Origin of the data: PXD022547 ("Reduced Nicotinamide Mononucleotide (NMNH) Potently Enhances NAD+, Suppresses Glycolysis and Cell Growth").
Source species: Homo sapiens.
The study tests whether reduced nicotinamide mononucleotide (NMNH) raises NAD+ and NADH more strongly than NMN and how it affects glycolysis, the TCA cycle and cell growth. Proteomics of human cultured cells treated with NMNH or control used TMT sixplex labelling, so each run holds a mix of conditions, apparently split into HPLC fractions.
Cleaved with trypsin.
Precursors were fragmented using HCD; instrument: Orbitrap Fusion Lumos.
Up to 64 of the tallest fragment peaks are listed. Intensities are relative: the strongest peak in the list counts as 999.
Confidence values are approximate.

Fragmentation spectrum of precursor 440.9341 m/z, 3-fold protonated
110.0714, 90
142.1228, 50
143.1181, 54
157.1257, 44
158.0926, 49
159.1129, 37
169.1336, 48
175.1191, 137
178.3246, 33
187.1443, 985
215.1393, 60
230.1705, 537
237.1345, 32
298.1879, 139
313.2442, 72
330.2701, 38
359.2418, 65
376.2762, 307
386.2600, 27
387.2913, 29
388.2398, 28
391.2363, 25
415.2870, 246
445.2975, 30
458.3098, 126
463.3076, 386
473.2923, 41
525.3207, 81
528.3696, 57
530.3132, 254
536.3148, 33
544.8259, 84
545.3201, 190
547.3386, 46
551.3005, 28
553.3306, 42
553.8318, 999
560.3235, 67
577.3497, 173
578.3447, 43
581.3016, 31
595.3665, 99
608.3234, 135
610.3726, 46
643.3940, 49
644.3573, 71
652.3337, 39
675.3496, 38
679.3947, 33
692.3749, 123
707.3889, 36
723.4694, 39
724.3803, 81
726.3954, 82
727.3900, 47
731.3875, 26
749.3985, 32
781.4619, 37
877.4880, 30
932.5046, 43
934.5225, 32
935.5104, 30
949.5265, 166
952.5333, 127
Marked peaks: 553.8318 [y6 2+], 187.1443 [a2], 230.1705 [tag ion], 463.3076 [y2], 376.2762 [y1], 530.3132 [GK(+229.16)D internal], 415.2870 [GK(+229.16) internal], 545.3201 [y6-NH3 2+], 577.3497 [y3], 692.3749 [y4], 544.8259 [y6-H2O 2+], 525.3207 [y5 2+], 644.3573 [GK(+229.16)DN internal], 560.3235 [y3-NH3], 215.1393 [b2], 528.3696 [LGK(+229.16) internal], 643.3940 [LGK(+229.16)D internal], 610.3726 [y7 2+], 473.2923 [K(+229.16)D internal], 675.3496 [y4-NH3], 445.2975 [y2-H2O], 387.2913 [GK(+229.16)-CO internal]
Sequence: TLGK(+229.16)DNSK(+229.16)
Certainty: 99%
Monoisotopic mass: 1319.7815 Da
Error: -0.7 ppm
Share of listed intensity explained: 67%
Source protein: Serpin B6 (SERPINB6, P35237)
Protein positions: 18-25
Species: Homo sapiens
Precursor neutral mass: 1319.780 Da